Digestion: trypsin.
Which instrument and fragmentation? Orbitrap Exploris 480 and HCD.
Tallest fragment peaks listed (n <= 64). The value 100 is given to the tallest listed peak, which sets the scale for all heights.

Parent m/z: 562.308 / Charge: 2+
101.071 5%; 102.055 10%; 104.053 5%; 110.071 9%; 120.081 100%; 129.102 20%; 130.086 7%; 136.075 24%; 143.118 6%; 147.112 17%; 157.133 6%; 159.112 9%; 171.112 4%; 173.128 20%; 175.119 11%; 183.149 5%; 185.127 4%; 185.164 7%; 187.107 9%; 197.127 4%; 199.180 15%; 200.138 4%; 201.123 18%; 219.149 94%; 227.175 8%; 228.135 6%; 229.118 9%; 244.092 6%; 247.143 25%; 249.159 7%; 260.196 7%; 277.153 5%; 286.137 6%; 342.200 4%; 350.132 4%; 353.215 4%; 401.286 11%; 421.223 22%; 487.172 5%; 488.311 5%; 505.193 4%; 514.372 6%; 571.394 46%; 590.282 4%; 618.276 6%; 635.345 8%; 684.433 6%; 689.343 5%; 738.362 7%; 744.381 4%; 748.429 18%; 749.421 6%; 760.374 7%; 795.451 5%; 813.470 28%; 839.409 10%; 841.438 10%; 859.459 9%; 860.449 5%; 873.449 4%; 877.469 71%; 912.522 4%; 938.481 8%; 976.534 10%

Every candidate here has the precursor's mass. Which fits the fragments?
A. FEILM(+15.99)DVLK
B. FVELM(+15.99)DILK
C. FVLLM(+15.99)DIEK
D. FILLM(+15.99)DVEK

Choose B, FVELM(+15.99)DILK. Matched fragment ions of the b and y series: 3 for A, 8 for B, 4 for C and 2 for D.

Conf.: near certain, 99%
Peak identities: immonium E 102.055, immonium M 104.053, immonium F 120.081, y_1-H2O 129.102, y_1-NH3 130.086, y_1 147.112, int(VE-CO) 201.123, a_2 219.149, int(VE) 229.118, b_2 247.143, y_2 260.196, y_4 488.311, int(ELM(+15.99)D) 505.193, y_5 635.345, y_6-CH4SO 684.433, y_6 748.429, y_7-CH4SO 813.470, y_7-H2O 859.459, y_7-NH3 860.449, y_7 877.469, y_8 976.534
Likely interfering peptide: LLDQGEAGDNVGLLLR, charge 3, m/z 561.64; its peaks: y_1 175.119, b_2 227.175, b_3 342.200, y_3 401.286, y_4 514.372, y_5 571.394